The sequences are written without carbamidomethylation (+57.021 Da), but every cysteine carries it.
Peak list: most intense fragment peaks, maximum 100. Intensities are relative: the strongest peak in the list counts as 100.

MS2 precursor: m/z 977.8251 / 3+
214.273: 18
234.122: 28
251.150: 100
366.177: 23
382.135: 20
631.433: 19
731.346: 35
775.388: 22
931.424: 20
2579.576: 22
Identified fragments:
y(7)	775.388
b(2) +LH	251.150
b(3) +D	366.177
b(6) +EHV	731.346
b(8) +AE	931.424
int. HDE	382.135
Candidates:
- LHDEHVAEGEAKRNQLISEAETEVAR, 60%

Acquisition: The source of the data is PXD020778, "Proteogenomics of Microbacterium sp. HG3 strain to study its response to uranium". Origin (species): Microbacterium sp. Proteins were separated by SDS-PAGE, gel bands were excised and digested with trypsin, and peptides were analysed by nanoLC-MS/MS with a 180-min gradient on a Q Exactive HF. The sample: strain: HG3. Proteolysis was carried out with trypsin. Run on Q Exactive HF.